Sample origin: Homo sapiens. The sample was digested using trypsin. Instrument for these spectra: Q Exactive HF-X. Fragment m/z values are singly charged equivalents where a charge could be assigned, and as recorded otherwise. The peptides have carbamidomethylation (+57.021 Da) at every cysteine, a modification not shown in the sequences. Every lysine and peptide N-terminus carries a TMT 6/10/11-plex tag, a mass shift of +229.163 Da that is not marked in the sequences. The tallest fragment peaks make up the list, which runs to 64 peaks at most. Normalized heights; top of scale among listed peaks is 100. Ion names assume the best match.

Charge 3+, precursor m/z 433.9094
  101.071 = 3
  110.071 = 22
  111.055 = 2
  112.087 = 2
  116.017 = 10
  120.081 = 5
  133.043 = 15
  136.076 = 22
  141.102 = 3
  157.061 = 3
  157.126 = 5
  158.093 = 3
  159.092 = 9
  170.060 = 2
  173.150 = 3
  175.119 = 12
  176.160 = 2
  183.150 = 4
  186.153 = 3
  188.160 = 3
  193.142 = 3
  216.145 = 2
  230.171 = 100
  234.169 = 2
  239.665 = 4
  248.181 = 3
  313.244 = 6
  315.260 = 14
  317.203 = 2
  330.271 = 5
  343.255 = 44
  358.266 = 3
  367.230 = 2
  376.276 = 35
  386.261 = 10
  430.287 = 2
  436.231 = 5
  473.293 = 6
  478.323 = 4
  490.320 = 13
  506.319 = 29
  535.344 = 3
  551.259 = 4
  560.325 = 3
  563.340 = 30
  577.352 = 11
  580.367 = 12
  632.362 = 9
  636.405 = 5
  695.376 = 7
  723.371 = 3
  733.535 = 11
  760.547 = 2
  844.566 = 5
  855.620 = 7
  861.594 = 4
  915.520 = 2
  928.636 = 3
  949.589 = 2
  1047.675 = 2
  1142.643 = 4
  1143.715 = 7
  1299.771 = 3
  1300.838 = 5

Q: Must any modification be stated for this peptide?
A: Modifications to report: none.

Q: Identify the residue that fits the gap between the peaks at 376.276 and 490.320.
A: The two peaks differ by 114.044; this matches asparagine (N), residue mass 114.043.

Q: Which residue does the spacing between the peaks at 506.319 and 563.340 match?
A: The gap amounts to 57.021; the matching residue is glycine (G) at residue mass 57.021.

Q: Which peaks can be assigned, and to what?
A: 376.276 [y1 +K] | 490.320 [y2 +N] | 577.352 [y3 +S] | 343.255 [b1 +L] | 506.319 [b2 +Y] | 563.340 [b3 +G] | 723.371 [b4 +C] | 358.266 [y1-H2O] | 473.293 [y2-NH3] | 560.325 [y3-NH3] | 315.260 [a1] | 478.323 [a2] | 535.344 [a3] | 695.376 [a4] | 133.043 [C(cam) immonium] | 136.076 [Y immonium] | 230.171 [intact tag]

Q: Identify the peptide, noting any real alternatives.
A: LYGCSNK [near certain, 99%]

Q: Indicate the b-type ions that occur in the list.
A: b1, b2, b3 and b4.

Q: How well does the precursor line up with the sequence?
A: By calculation the m/z is 433.9092, which means an error of +0.4 ppm.

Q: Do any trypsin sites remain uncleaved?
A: No missed cleavages.

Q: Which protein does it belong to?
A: Scinderin (SCIN, Q9Y6U3), residues 616 to 622.